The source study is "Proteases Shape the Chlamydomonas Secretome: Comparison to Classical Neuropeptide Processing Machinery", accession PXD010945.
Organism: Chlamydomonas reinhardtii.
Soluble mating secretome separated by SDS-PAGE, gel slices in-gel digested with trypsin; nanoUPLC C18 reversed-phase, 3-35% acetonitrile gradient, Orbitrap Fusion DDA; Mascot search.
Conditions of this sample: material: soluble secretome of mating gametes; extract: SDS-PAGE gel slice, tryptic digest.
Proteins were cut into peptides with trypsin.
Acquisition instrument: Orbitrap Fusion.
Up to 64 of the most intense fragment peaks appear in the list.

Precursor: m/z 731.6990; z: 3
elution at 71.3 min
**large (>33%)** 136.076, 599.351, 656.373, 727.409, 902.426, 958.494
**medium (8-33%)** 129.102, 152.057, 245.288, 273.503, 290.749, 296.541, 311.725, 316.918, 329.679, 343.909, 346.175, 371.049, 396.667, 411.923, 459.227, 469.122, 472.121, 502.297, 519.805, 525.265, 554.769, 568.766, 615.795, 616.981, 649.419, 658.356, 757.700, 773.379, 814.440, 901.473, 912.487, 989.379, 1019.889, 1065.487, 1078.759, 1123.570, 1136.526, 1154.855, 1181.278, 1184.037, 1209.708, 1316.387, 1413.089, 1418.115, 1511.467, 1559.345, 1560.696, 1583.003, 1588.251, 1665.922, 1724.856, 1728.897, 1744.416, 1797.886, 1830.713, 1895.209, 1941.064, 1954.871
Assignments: 502.297 y(5), 599.351 y(6), 656.373 y(7), 727.409 y(8), 814.440 y(9), 901.473 y(10), 958.494 y(11), 658.356 b(6), 329.679 b(6)^2+, 773.379 b(7), 902.426 b(8), 1065.487 b(9), 1136.526 b(10), 568.766 b(10)^2+, 129.102 y(1)-18, 136.076 Imm-Y
Plausible peptides: {"KFEGPVDEYAVGSSAGPNGALK": "99%"}
Mods: none
Elemental formula: C97H149N25O33
Calculated mass: 2192.0750 Da
Precursor error: +0.1 ppm
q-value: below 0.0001
Protein's organism: Chlamydomonas reinhardtii
Precursor neutral mass: 2192.075 Da